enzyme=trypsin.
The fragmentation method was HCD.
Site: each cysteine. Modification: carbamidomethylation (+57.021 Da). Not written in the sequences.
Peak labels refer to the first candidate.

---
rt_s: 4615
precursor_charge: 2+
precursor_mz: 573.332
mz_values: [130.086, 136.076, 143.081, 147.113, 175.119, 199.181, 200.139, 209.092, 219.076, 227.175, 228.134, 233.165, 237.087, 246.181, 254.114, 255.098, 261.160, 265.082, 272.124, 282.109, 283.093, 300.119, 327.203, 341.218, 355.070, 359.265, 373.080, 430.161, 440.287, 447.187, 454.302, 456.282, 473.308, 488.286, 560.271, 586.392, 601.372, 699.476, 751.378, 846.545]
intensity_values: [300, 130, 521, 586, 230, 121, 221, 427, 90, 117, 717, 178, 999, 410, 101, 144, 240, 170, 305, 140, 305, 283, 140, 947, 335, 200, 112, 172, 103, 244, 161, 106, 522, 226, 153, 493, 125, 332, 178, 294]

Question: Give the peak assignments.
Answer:
130.086	y1-NH3
143.081	a1
147.113	y1
199.181	internal-LI-CO
200.139	internal-IN-CO
227.175	internal-LI
228.134	internal-IN
233.165	internal-FL-CO
246.181	y2
261.160	internal-FL
272.124	a2
282.109	b2-H2O
283.093	b2-NH3
300.119	b2
327.203	internal-NLV
341.218	internal-LIN
359.265	y3
430.161	b3-NH3
440.287	internal-INLV
447.187	b3
454.302	internal-LINL
456.282	y4-NH3
473.308	y4
488.286	internal-FLIN
560.271	b4
586.392	y5
699.476	y6
846.545	y7

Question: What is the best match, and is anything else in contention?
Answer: [Acetyl]-QEFLINLVK (prob. 0.99)

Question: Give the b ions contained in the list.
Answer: b2, b3 and b4.

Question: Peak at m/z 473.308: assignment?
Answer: The annotation at m/z 473.308 is y4, which stands for the last 4 residues (NLVK), charge 1+.